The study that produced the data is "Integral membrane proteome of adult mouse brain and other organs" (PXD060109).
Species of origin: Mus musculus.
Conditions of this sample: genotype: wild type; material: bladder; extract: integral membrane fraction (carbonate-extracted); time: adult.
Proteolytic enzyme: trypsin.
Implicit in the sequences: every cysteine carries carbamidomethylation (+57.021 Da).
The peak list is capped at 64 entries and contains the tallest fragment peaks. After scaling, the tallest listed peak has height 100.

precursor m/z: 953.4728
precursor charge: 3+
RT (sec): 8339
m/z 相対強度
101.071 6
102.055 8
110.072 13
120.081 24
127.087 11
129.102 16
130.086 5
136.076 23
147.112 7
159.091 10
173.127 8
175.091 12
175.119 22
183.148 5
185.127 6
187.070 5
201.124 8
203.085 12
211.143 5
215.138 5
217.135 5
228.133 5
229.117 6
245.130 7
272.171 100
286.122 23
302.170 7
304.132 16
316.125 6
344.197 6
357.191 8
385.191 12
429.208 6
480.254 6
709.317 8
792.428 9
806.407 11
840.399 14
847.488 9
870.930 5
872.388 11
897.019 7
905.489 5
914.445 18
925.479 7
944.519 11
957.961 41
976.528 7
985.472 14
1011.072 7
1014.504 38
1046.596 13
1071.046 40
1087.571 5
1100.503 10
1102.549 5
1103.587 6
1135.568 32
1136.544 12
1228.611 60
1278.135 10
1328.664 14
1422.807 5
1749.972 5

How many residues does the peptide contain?
23 amino acid residues.

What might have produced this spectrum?
1) AMTVWELISSEYFTEEQRQELLR [0.99]

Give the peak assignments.
immonium Q = 101.071 | immonium E = 102.055 | immonium F = 120.081 | immonium Y = 136.076 | immonium W = 159.091 | internal TV-CO = 173.127 | a(2) = 175.091 | y(1) = 175.119 | internal TV = 201.124 | b(2) = 203.085 | b(3)-H2O = 286.122 | b(3) = 304.132 | b(4)-H2O = 385.191 | y(12)(2+) = 806.407 | y(13)(2+) = 870.930 | y(14)(2+) = 914.445 | y(15)(2+) = 957.961 | y(16)(2+) = 1014.504 | y(17)(2+) = 1071.046 | y(18)(2+) = 1135.568 | y(19)(2+) = 1228.611 | y(20)(2+) = 1278.135 | y(21)(2+) = 1328.664

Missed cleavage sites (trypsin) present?
1, after R18.